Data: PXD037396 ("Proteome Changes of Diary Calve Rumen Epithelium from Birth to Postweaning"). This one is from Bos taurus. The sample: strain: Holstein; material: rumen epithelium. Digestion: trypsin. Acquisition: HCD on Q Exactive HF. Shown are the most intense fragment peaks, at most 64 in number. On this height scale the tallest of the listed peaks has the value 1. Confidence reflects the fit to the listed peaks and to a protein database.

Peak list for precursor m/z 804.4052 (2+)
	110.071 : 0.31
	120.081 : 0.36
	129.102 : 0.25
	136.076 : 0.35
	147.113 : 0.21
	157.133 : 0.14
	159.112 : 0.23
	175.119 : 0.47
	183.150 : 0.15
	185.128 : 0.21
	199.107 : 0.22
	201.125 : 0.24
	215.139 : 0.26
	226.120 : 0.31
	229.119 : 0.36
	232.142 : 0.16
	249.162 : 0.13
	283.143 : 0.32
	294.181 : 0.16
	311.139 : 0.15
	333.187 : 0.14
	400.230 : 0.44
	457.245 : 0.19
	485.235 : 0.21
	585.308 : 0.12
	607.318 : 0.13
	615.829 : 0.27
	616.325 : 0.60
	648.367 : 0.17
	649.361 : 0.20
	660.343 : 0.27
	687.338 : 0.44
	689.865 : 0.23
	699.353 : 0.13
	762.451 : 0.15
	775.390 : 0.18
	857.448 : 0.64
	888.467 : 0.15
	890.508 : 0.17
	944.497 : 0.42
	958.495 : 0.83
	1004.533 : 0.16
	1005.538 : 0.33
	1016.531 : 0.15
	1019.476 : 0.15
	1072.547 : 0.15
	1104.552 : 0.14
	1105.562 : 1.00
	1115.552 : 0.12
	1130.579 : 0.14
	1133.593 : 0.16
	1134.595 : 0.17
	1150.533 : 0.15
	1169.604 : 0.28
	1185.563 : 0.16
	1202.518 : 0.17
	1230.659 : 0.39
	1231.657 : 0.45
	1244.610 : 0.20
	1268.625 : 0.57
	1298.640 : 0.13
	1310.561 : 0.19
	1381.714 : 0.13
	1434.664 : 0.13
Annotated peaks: {"175.119": "y(1)", "400.230": "y(4)", "687.338": "y(7)", "857.448": "y(9)", "958.495": "y(10)", "1105.562": "y(11)", "1268.625": "y(12)", "1381.714": "y(13)", "485.235": "b(4)-H2O", "199.107": "a(2)", "226.120": "int. PGA", "120.081": "immonium F", "136.076": "immonium Y"}
Candidates:
1. EPIYFTGLASEPGAR: 99%
Mods: none | Monoisotopic mass: 1606.7991 Da | Precursor mass error: -2.0 ppm | Share of listed intensity explained: 36% | Cleavages seen: 8 of 14 | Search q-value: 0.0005 | Source protein: Sortilin (SORT1, A0A3Q1MFM8) | Residues: 610-624 | Precursor neutral mass: 1606.796 Da